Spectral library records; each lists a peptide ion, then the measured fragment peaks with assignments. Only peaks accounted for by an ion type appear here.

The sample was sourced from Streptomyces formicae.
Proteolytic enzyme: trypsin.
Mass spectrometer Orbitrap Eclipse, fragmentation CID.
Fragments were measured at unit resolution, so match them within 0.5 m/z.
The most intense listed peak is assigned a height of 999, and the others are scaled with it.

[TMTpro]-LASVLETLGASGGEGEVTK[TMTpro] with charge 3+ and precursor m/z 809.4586
451.31 ... 567 (y1)
452.30 ... 157 (y1 13C)
552.38 ... 999 (y2)
553.31 ... 266 (y2 13C)
594.89 ... 201 (b9 2+)
630.34 ... 260 (b10 2+)
651.46 ... 455 (y3)
652.34 ... 138 (y3 13C)
673.98 ... 153 (b11 2+)
693.39 ... 131 (b12-H2O 2+)
730.98 ... 138 (b13 2+)
780.48 ... 107 (y4)
795.83 ... 147 (b14 2+)
837.48 ... 343 (y5)
838.46 ... 172 (y5 13C)
888.92 ... 249 (b16 2+)
917.53 ... 101 (b6)
937.96 ... 161 (b17 2+)
989.01 ... 523 (b18 2+)
1023.54 ... 157 (y7)
1080.60 ... 194 (y8)
1081.54 ... 118 (y8 13C)
1131.66 ... 365 (b8)
1132.69 ... 211 (b8 13C)
1259.73 ... 318 (b10)
1346.77 ... 113 (b11)
Match confidence: 99%

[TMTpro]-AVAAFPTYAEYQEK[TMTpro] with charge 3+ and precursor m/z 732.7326
451.32 ... 999 (y1)
452.25 ... 207 (y1 13C)
554.29 ... 412 (b8-H2O 2+)
563.81 ... 153 (b8 2+)
580.34 ... 798 (y2)
581.30 ... 291 (y2 13C)
598.69 ... 365 (b9 2+)
617.44 ... 118 (b4)
663.82 ... 354 (b10 2+)
707.90 ... 108 (y9-H2O 2+)
708.45 ... 676 (y3)
709.53 ... 220 (y3 13C)
717.25 ... 165 (y9 2+)
744.85 ... 200 (b11 2+)
764.48 ... 851 (b5)
765.49 ... 419 (b5 13C)
854.42 ... 113 (y4-NH3)
871.48 ... 303 (y4)
872.47 ... 166 (y4 13C)
873.92 ... 761 (b13 2+)
962.51 ... 131 (b7)
1000.49 ... 186 (y5)
1001.42 ... 119 (y5 13C)
1196.58 ... 103 (b9)
1325.70 ... 192 (b10)
1326.68 ... 140 (b10 13C)
Match confidence: 99%

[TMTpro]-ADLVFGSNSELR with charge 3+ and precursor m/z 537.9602
288.17 ... 53 (y2)
372.63 ... 61 (y7-H2O 2+)
381.70 ... 59 (y7 2+)
417.20 ... 56 (y3)
425.73 ... 346 (b5 2+)
446.70 ... 196 (y8-NH3 2+ or y8-H2O 2+)
454.23 ... 317 (b6 2+)
455.16 ... 805 (y8 2+)
497.80 ... 123 (b7 2+)
504.27 ... 83 (y4)
504.75 ... 41 (y9 2+)
598.28 ... 121 (b9 2+)
604.33 ... 406 (b3)
605.29 ... 69 (b3 13C)
618.32 ... 109 (y5)
653.84 ... 39 (b10-H2O 2+)
703.40 ... 999 (b4)
704.40 ... 232 (b4 13C)
719.42 ... 95 (b11 2+)
745.35 ... 73 (y7-NH3)
762.31 ... 392 (y7)
763.29 ... 122 (y7 13C)
850.49 ... 89 (b5)
891.43 ... 128 (y8-H2O)
909.40 ... 280 (y8)
910.41 ... 102 (y8 13C)
Match confidence: 99%

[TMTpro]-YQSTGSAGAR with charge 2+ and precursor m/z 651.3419
440.28 ... 143 (a1)
468.26 ... 538 (b1)
518.26 ... 152 (y6)
596.25 ... 333 (b2)
619.38 ... 203 (y7)
642.40 ... 999 (precursor-H2O 2+)
683.40 ... 149 (b3)
706.40 ... 403 (y8)
784.46 ... 106 (b4)
834.42 ... 632 (y9)
928.47 ... 196 (b6)
999.47 ... 225 (b7)
1056.51 ... 109 (b8)
1127.57 ... 357 (b9)
Match confidence: 99%